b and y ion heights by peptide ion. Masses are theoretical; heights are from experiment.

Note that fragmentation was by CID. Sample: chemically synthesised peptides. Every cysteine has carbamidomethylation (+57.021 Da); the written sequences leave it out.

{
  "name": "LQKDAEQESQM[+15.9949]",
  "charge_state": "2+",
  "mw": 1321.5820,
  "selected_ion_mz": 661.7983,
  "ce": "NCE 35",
  "peak_list": [[242.150, 34, "b2"], [294.112, 22, "y2"], [370.245, 5, "b3"], [381.144, 57, "y3"], [407.209, 1, "b7++"], [471.730, 3, "b8++"], [485.272, 27, "b4"], [510.186, 41, "y4"], [515.246, 4, "b9++"], [556.309, 46, "b5"], [579.275, 28, "b10++"], [605.256, 20, "y10++"], [638.245, 77, "y5"], [685.352, 82, "b6"], [767.288, 33, "y6"], [813.410, 85, "b7"], [838.325, 17, "y7"], [942.453, 100, "b8"], [953.352, 34, "y8"], [1029.485, 41, "b9"], [1081.447, 89, "y9"], [1157.543, 75, "b10"], [1209.505, 1, "y10"]]
}

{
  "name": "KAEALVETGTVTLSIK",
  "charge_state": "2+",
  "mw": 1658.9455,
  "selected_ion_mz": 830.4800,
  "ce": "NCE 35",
  "peak_list": [[260.197, 1, "y2"], [329.182, 4, "b3"], [347.229, 8, "y3"], [400.219, 7, "b4"], [450.245, 1, "b9++"], [460.277, 5, "y9++"], [460.313, 5, "y4"], [500.769, 2, "b10++"], [513.303, 25, "b5"], [550.303, 2, "b11++"], [561.361, 14, "y5"], [574.332, 1, "y11++"], [600.827, 2, "b12++"], [612.372, 37, "b6"], [657.369, 2, "b13++"], [660.429, 6, "y6"], [666.393, 7, "y13++"], [700.885, 4, "b14++"], [741.414, 22, "b7"], [757.427, 5, "b15++"], [761.477, 9, "y7"], [766.432, 11, "y15++"], [818.498, 33, "y8"], [842.462, 11, "b8"], [899.483, 5, "b9"], [919.546, 49, "y9"], [1000.531, 5, "b10"], [1048.589, 100, "y10"], [1099.599, 13, "b11"], [1147.657, 84, "y11"], [1200.647, 4, "b12"], [1260.741, 27, "y12"], [1313.731, 12, "b13"], [1331.778, 19, "y13"], [1400.763, 7, "b14"], [1460.821, 13, "y14"], [1513.847, 6, "b15"], [1531.858, 12, "y15"]]
}

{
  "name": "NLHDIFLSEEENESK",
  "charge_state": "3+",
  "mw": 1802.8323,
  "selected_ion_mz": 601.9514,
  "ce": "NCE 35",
  "peak_list": [[182.097, 1, "y3++"], [183.100, 14, "b3++"], [228.134, 2, "b2"], [234.145, 21, "y2"], [239.119, 1, "y4++"], [297.156, 2, "b5++"], [303.640, 1, "y5++"], [363.187, 9, "y3"], [365.193, 1, "b3"], [368.161, 10, "y6++"], [370.690, 9, "b6++"], [427.232, 52, "b7++"], [432.683, 21, "y7++"], [470.748, 71, "b8++"], [477.230, 14, "y4"], [480.220, 10, "b4"], [532.741, 11, "y9++"], [535.269, 91, "b9++"], [593.304, 63, "b5"], [606.273, 5, "y5"], [606.275, 5, "y10++"], [662.817, 2, "y11++"], [664.312, 45, "b11++"], [720.330, 3, "y12++"], [735.316, 50, "y6"], [740.373, 65, "b6"], [788.860, 4, "y13++"], [845.402, 3, "y14++"], [853.457, 100, "b7"], [864.358, 31, "y7"], [940.489, 31, "b8"], [951.390, 30, "y8"], [1064.474, 2, "y9"], [1069.531, 11, "b9"]]
}

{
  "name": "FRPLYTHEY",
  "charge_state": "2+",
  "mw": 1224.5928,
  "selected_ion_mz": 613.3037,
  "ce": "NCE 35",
  "peak_list": [[182.081, 1, "y1"], [275.119, 1, "y4++"], [304.177, 10, "b2"], [311.124, 1, "y2"], [339.192, 1, "b5++"], [389.716, 1, "b6++"], [401.230, 1, "b3"], [413.193, 1, "y6++"], [448.183, 6, "y3"], [458.245, 33, "b7++"], [461.719, 1, "y7++"], [514.314, 6, "b4"], [522.767, 100, "b8++"], [539.769, 1, "y8++"], [549.230, 7, "y4"], [677.377, 13, "b5"], [712.294, 3, "y5"], [778.425, 17, "b6"], [825.378, 1, "y6"], [915.484, 23, "b7"], [922.430, 15, "y7"], [1044.526, 1, "b8"], [1078.532, 1, "y8"]]
}

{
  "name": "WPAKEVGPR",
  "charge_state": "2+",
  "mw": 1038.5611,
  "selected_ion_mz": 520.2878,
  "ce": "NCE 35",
  "peak_list": [[175.119, 5, "y1"], [242.139, 2, "b4++"], [272.172, 5, "y2"], [279.156, 1, "y5++"], [284.139, 14, "b2"], [329.193, 23, "y3"], [343.203, 4, "y6++"], [355.176, 13, "b3"], [356.195, 2, "b6++"], [378.722, 14, "y7++"], [384.706, 3, "b7++"], [427.248, 100, "y8++"], [428.262, 41, "y4"], [483.271, 12, "b4"], [557.304, 36, "y5"], [612.314, 8, "b5"], [685.399, 24, "y6"], [711.382, 6, "b6"], [756.436, 45, "y7"], [768.404, 9, "b7"], [853.489, 23, "y8"], [865.457, 9, "b8"]]
}

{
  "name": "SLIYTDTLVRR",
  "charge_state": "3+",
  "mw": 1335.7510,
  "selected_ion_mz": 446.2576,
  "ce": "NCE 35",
  "peak_list": [[175.119, 1, "y1"], [201.123, 19, "b2"], [272.190, 1, "y4++"], [314.207, 6, "b3"], [322.714, 2, "y5++"], [430.751, 6, "y7++"], [477.271, 1, "b4"], [512.283, 34, "y8++"], [568.825, 100, "y9++"], [578.318, 1, "b5"], [581.827, 1, "b10++"], [625.367, 1, "y10++"], [644.420, 1, "y5"], [693.345, 1, "b6"], [759.447, 1, "y6"], [794.393, 1, "b7"]]
}

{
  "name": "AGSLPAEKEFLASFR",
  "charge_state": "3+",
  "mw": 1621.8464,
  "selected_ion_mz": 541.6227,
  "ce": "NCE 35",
  "peak_list": [[175.119, 1, "y1"], [216.098, 3, "b3"], [297.174, 4, "y5++"], [322.187, 3, "y2"], [329.182, 7, "b4"], [370.708, 2, "y6++"], [409.219, 13, "y3"], [426.235, 1, "b5"], [435.229, 1, "y7++"], [442.230, 3, "b9++"], [480.257, 28, "y4"], [497.272, 1, "b6"], [499.277, 2, "y8++"], [515.764, 10, "b10++"], [572.306, 16, "b11++"], [593.341, 10, "y5"], [607.824, 11, "b12++"], [626.314, 3, "b7"], [647.843, 100, "y11++"], [651.340, 2, "b13++"], [704.385, 4, "y12++"], [724.875, 1, "b14++"], [740.409, 2, "y6"], [747.901, 10, "y13++"], [754.409, 1, "b8"], [776.412, 3, "y14++"], [869.452, 1, "y7"], [883.452, 2, "b9"], [997.547, 1, "y8"], [1030.520, 2, "b10"], [1143.604, 1, "b11"]]
}

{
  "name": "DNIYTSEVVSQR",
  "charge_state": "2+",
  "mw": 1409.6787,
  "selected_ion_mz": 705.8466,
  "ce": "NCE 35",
  "peak_list": [[230.077, 21, "b2"], [303.178, 13, "y2"], [343.161, 31, "b3"], [359.198, 1, "y6++"], [390.210, 100, "y3"], [453.238, 1, "y8++"], [489.278, 60, "y4"], [506.225, 21, "b4"], [534.770, 2, "y9++"], [588.346, 37, "y5"], [591.312, 11, "y10++"], [607.272, 18, "b5"], [648.333, 1, "y11++"], [694.304, 6, "b6"], [717.389, 22, "y6"], [804.421, 44, "y7"], [823.347, 11, "b7"], [905.469, 92, "y8"], [922.415, 28, "b8"], [1021.484, 65, "b9"], [1068.532, 89, "y9"], [1108.516, 12, "b10"], [1181.616, 6, "y10"], [1236.574, 7, "b11"]]
}

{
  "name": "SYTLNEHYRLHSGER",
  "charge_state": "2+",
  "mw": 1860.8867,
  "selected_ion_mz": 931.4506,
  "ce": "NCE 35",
  "peak_list": [[352.150, 12, "b3"], [361.183, 5, "y3"], [423.193, 3, "b7++"], [427.733, 5, "y7++"], [448.215, 23, "y4"], [577.794, 100, "y9++"], [579.277, 2, "b5"], [582.775, 14, "b9++"], [639.317, 4, "b10++"], [642.316, 10, "y10++"], [698.358, 68, "y6"], [699.337, 12, "y11++"], [707.847, 16, "b11++"], [708.320, 2, "b6"], [751.363, 11, "b12++"], [806.403, 6, "y13++"], [845.379, 45, "b7"], [1008.442, 19, "b8"], [1017.522, 7, "y8"], [1154.581, 13, "y9"], [1164.543, 20, "b9"], [1277.627, 11, "b10"], [1397.667, 17, "y11"], [1414.686, 25, "b11"], [1501.718, 13, "b12"], [1687.782, 91, "b14"]]
}

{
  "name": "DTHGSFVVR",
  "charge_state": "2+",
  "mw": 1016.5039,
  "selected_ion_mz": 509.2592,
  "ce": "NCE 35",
  "peak_list": [[175.119, 3, "y1"], [217.082, 1, "b2"], [274.187, 2, "y2"], [304.182, 1, "y5++"], [323.135, 1, "b6++"], [332.692, 1, "y6++"], [354.141, 7, "b3"], [373.256, 2, "y3"], [401.222, 100, "y7++"], [411.162, 3, "b4"], [422.203, 1, "b8++"], [451.746, 31, "y8++"], [498.194, 2, "b5"], [520.324, 4, "y4"], [607.356, 9, "y5"], [645.263, 1, "b6"], [664.378, 41, "y6"], [744.331, 2, "b7"], [801.437, 3, "y7"], [843.400, 3, "b8"], [902.484, 1, "y8"]]
}

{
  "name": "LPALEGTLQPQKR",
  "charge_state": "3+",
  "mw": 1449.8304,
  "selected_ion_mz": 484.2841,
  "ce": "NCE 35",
  "peak_list": [[175.119, 1, "y1"], [211.144, 5, "b2"], [216.140, 1, "y3++"], [264.666, 3, "y4++"], [282.181, 4, "b3"], [303.214, 1, "y2"], [328.696, 1, "y5++"], [385.238, 1, "y6++"], [395.265, 1, "b4"], [431.272, 1, "y3"], [435.761, 1, "y7++"], [464.272, 14, "y8++"], [524.308, 3, "b5"], [528.325, 27, "y4"], [528.793, 27, "y9++"], [581.329, 1, "b6"], [585.336, 20, "y10++"], [620.854, 100, "y11++"], [656.384, 2, "y5"], [669.380, 75, "y12++"], [682.377, 3, "b7"], [769.468, 1, "y6"], [795.461, 2, "b8"], [870.516, 1, "y7"], [923.520, 1, "b9"], [927.537, 1, "y8"], [1056.580, 1, "y9"], [1148.631, 1, "b11"], [1169.664, 1, "y10"]]
}

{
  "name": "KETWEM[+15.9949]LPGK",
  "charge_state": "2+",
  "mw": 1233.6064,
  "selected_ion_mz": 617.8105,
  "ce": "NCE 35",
  "peak_list": [[204.134, 6, "y2"], [258.145, 12, "b2"], [281.157, 1, "y5++"], [301.187, 92, "y3"], [359.193, 7, "b3"], [411.179, 1, "b6++"], [414.271, 16, "y4"], [438.718, 2, "y7++"], [467.721, 1, "b7++"], [489.242, 5, "y8++"], [516.247, 3, "b8++"], [544.758, 4, "b9++"], [545.272, 13, "b4"], [553.763, 4, "y9++"], [561.307, 31, "y5"], [674.314, 15, "b5"], [690.349, 29, "y6"], [821.350, 8, "b6"], [876.428, 35, "y7"], [934.434, 87, "b7"], [977.476, 97, "y8"], [1031.487, 6, "b8"], [1088.508, 24, "b9"], [1106.519, 100, "y9"]]
}